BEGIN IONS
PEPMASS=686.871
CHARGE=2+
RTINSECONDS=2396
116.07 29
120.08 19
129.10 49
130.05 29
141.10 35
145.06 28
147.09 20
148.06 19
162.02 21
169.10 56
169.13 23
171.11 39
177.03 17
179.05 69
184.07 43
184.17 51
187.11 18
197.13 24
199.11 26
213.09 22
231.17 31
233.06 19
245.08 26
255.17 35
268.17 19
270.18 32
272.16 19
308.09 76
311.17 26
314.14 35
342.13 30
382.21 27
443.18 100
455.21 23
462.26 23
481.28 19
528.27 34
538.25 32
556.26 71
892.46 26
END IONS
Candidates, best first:
- APVNVTTEVKSVE (confident, 99%)
Mods: none
Formula: C59H101N15O22
Theoretical neutral mass: 1371.7246 Da
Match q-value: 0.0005
Protein: Elongation factor 1-alpha 1 (Eef1a1, P10126)
Organism: Mus musculus
Peak labels:
y1: 148.06
y4: 462.26
y8: 892.46
b2: 169.10
b3: 268.17
b4: 382.21
b5: 481.28
y1-H2O: 130.05
a2: 141.10

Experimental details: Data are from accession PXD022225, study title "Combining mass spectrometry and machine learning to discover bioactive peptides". Source organism: Mus musculus. Sample details: material: liver; strain: C57BL/KS; genotype: Lepr db/+; health: lean control; time: age 15 weeks. Protease treatment was omitted before the peptides were measured. Peptide fragmentation: HCD.